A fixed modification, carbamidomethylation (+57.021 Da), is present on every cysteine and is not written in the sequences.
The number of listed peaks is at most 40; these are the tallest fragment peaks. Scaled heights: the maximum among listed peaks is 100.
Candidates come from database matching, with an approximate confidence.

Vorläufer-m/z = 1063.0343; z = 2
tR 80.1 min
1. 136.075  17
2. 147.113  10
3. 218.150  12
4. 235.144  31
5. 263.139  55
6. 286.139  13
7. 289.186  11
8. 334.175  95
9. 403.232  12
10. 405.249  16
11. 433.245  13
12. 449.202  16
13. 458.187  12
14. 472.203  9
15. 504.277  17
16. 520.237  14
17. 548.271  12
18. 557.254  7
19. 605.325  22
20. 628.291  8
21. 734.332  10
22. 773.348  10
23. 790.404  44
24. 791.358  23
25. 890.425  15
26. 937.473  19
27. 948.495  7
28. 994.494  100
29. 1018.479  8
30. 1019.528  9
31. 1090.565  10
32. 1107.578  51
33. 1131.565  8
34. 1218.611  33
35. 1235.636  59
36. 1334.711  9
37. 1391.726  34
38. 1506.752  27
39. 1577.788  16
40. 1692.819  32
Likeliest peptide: VYAVDADGVQLGFGQTTNAAK, 99%
Modified residues: none
Formula: C93H145N25O32
Monoisotopic mass: 2124.0487 Da
Precursor mass error: +2.5 ppm
Cleavages seen: 18 of 20
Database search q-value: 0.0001
Order not fixed by the main ion series: V1-Y2, G14-Q15
Identified fragments: 147.113 is y(1), 218.150 is y(2), 289.186 is y(3), 403.232 is y(4), 504.277 is y(5), 605.325 is y(6), 790.404 is y(8), 937.473 is y(9), 994.494 is y(10), 1107.578 is y(11), 1235.636 is y(12), 1334.711 is y(13), 1391.726 is y(14), 1506.752 is y(15), 1577.788 is y(16), 1692.819 is y(17), 263.139 is b(2), 334.175 is b(3), 433.245 is b(4), 548.271 is b(5), 734.332 is b(7), 791.358 is b(8), 890.425 is b(9), 1018.479 is b(10), 1131.565 is b(11), 1218.611 is y(12)-NH3, 773.348 is b(8)-H2O, 235.144 is a(2), 405.249 is a(4), 286.139 is internal-AVD, 449.202 is internal-YAVD, 136.075 is immonium Y

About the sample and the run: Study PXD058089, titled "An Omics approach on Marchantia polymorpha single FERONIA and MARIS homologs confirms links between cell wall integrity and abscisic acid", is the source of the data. Origin (species): Marchantia polymorpha. The sample: run type: fraction series; material: thallus with rhizoids; pooled conditions: Tak-1, Tak-2, Mpfer-1, Mpmri-1; extract: strong cation exchange fractionation; fraction: SCX fraction 5. Protease used: trypsin. The instrument was Q Exactive Plus, and the fragmentation method was HCD.